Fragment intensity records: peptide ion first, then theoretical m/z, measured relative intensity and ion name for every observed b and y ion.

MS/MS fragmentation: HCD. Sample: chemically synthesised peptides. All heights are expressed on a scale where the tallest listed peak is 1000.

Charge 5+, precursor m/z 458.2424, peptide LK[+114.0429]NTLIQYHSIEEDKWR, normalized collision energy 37
[1062.5215, 1000] y8,
[489.2932, 900] y3,
[361.1983, 720] y2,
[862.4053, 670] y6,
[175.1190, 640] y1,
[600.2938, 550] y9++,
[604.3202, 450] y4,
[733.3628, 430] y5,
[975.4894, 400] y7,
[1199.5803, 280] y9,
[571.3198, 210] b4,
[681.8255, 210] y10++,
[356.2292, 170] b2,
[302.6637, 160] y4++,
[470.2722, 140] b3,
[802.3968, 130] y12++,
[745.8548, 110] y11++,
[531.7643, 90] y8++,
[1362.6437, 90] y10,
[245.1503, 70] y3++,
[400.5316, 70] y9+++,
[431.7063, 60] y6++,
[488.2484, 50] y7++,
[367.1850, 40] y5++,
[535.2670, 40] y12+++

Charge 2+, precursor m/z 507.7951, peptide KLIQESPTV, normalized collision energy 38
[118.0863, 1000] y1,
[699.4036, 1000] b6,
[316.1867, 720] y3,
[219.1339, 510] y2,
[355.2704, 500] b3,
[612.3715, 450] b5,
[483.3289, 260] b4,
[242.1863, 200] b2,
[403.2187, 130] y4,
[897.5040, 130] b8,
[796.4564, 70] b7,
[306.6894, 60] b5++,
[350.2054, 60] b6++

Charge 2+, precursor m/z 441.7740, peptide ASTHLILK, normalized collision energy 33
[147.1128, 1000] y1,
[510.2671, 920] b5,
[260.1969, 450] y2,
[486.3650, 400] y4,
[623.3511, 400] b6,
[397.1830, 390] b4,
[406.2554, 370] y7++,
[312.2156, 350] y5++,
[362.7394, 260] y6++,
[724.4716, 240] y6,
[373.2809, 220] y3,
[623.4239, 210] y5,
[159.0764, 170] b2,
[811.5036, 130] y7,
[736.4352, 50] b7

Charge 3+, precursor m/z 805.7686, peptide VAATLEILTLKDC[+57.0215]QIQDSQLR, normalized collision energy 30
[859.4632, 1000] y7,
[802.9067, 560] y13++,
[171.1128, 550] b2,
[746.3792, 540] y6,
[980.5120, 540] y16++,
[503.2936, 470] y4,
[1262.5793, 440] y10,
[695.8408, 430] y11++,
[915.9907, 430] y15++,
[1037.0541, 410] y17++,
[618.3206, 300] y5,
[752.3828, 290] y12++,
[1123.0964, 270] y19++,
[242.1499, 260] b3,
[1147.5525, 220] y9,
[175.1190, 190] y1,
[1087.5779, 190] y18++,
[1390.6743, 190] y11,
[343.1976, 150] b4,
[1158.6150, 110] y20++,
[585.3243, 100] b6,
[987.5218, 100] y8,
[456.2816, 90] b5,
[1604.8060, 60] y13,
[288.2030, 50] y2,
[1503.7584, 40] y12

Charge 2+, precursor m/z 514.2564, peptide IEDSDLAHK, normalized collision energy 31
[785.3788, 1000] y7,
[914.4214, 630] y8,
[243.1339, 400] b2,
[284.1717, 210] y2,
[670.3519, 200] y6,
[468.2929, 100] y4,
[355.2088, 90] y3,
[457.7143, 80] y8++,
[358.1609, 70] b3,
[583.3198, 50] y5,
[147.1128, 40] y1,
[393.1931, 30] y7++,
[560.2198, 20] b5,
[335.6796, 10] y6++,
[881.4000, 10] b8

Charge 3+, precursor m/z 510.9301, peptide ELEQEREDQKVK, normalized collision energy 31
[644.8282, 1000] y10++,
[580.3069, 620] y9++,
[516.2776, 400] y8++,
[451.7563, 170] y7++,
[701.3702, 120] y11++,
[147.1128, 110] y1,
[246.1812, 80] y2,
[502.3347, 80] y4,
[243.1339, 50] b2,
[251.6710, 50] y4++,
[617.3617, 30] y5,
[374.2762, 20] y3,
[457.7143, 20] b7++,
[692.8388, 20] b11++,
[746.4043, 20] y6

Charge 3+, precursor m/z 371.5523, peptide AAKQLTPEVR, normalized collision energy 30
[500.2827, 1000] y4,
[274.1874, 240] y2,
[175.1190, 230] y1,
[250.6450, 230] y4++,
[403.2299, 170] y3,
[399.2350, 90] b4,
[512.3191, 90] b5,
[143.0815, 50] b2,
[271.1765, 50] b3,
[307.1870, 50] b6++,
[601.3304, 30] y5,
[714.4145, 10] y6

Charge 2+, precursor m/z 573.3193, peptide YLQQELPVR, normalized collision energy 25
[371.2401, 1000] y3,
[741.4254, 910] y6,
[869.4839, 890] y7,
[435.2456, 710] y7++,
[277.1547, 510] b2,
[613.3668, 470] y5,
[484.3242, 420] y4,
[405.2133, 310] b3,
[491.7876, 190] y8++,
[662.3144, 130] b5,
[775.3985, 110] b6,
[175.1190, 100] y1,
[533.2719, 90] b4,
[982.5680, 70] y8,
[274.1874, 20] y2,
[971.5197, 10] b8

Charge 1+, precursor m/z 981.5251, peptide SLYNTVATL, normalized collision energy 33
[579.2773, 1000] b5,
[201.1234, 731] b2,
[364.1867, 582] b3,
[478.2296, 403] b4,
[678.3457, 194] b6,
[233.1496, 149] y2,
[749.3828, 90] b7,
[304.1867, 60] y3

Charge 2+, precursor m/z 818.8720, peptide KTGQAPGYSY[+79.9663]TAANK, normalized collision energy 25
[486.2671, 1000] b5,
[1151.4769, 990] y10,
[261.1557, 380] y2,
[754.8245, 230] y14++,
[332.1928, 200] y3,
[1376.5883, 190] b13,
[1222.5140, 180] y11,
[415.2299, 150] b4,
[803.4046, 150] b8,
[834.3394, 150] y7,
[147.1128, 140] y1,
[230.1499, 130] b2,
[576.2421, 130] y10++,
[745.8192, 110] b14++,
[1305.5511, 110] b12,
[1407.5940, 110] y13,
[1490.6311, 90] b14,
[403.2299, 80] y4,
[504.2776, 80] y5,
[1133.4663, 80] b10,
[688.7977, 70] b13++,
[747.3073, 70] y6,
[1054.4241, 70] y9,
[1508.6417, 70] y14,
[704.3007, 60] y13++,
[1234.5140, 50] b11,
[583.3198, 40] b6,
[611.7606, 40] y11++,
[617.7606, 40] b11++,
[890.4366, 40] b9,
[997.4026, 40] y8,
[287.1714, 30] b3,
[640.3413, 30] b7,
[567.2368, 20] b10++,
[675.7899, 10] y12++

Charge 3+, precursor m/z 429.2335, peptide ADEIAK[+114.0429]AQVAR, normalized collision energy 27
[544.3202, 1000] y5,
[187.0713, 480] b2,
[429.2512, 480] y7++,
[345.2245, 420] y3,
[473.2831, 400] y4,
[316.1139, 370] b3,
[246.1561, 300] y2,
[393.7327, 300] y6++,
[175.1190, 270] y1,
[857.4952, 270] y7,
[786.4581, 200] y6,
[485.7932, 150] y8++,
[429.1980, 70] b4,
[550.3146, 70] y9++,
[607.8280, 50] y10++,
[500.2351, 40] b5,
[272.6637, 30] y5++,
[742.3730, 30] b6